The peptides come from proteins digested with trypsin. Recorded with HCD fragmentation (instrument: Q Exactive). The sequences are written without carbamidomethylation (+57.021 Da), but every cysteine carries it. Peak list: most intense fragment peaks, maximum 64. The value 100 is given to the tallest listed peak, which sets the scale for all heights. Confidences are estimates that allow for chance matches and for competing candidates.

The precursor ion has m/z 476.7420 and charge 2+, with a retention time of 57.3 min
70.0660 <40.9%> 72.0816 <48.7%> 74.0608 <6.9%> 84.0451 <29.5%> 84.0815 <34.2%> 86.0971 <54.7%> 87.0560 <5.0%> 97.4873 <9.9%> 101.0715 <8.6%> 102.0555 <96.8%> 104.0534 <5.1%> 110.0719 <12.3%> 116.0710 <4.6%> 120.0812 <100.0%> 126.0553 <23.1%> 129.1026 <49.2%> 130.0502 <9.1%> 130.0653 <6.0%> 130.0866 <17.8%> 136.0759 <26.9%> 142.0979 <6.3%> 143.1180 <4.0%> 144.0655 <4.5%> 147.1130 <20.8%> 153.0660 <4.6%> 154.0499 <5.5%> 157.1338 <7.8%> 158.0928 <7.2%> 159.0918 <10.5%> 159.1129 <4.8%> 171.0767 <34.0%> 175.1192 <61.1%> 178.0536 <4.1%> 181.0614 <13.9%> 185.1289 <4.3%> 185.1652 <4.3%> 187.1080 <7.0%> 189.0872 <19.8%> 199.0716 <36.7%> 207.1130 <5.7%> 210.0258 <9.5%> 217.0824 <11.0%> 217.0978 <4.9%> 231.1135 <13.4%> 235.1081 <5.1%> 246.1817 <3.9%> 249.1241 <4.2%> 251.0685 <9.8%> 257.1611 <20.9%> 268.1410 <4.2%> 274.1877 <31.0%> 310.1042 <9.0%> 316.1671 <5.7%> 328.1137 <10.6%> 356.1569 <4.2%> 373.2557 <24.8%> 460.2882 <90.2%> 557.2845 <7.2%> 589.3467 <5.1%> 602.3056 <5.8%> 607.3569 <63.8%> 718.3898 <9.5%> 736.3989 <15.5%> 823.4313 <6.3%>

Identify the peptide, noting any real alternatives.
ESEFSVVR
Reliability: high, 99%
Not ruled out: none

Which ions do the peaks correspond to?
{"175.1192": "y1", "274.1877": "y2", "373.2557": "y3", "460.2882": "y4", "607.3569": "y5", "736.3989": "y6", "823.4313": "y7", "217.0824": "b2", "158.0928": "y1-NH3", "257.1611": "y2-NH3", "589.3467": "y5-H2O", "718.3898": "y6-H2O", "199.0716": "b2-H2O", "328.1137": "b3-H2O", "102.0555": "a1", "189.0872": "a2", "159.1129": "SV-CO internal", "187.1080": "SV internal", "207.1130": "FS-CO internal", "217.0978": "FS-H2O internal", "235.1081": "FS internal", "72.0816": "Imm-V", "84.0451": "Imm-E-H2O", "120.0812": "Imm-F"}

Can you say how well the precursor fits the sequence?
Against the calculated m/z of 476.7404, the error is +3.4 ppm.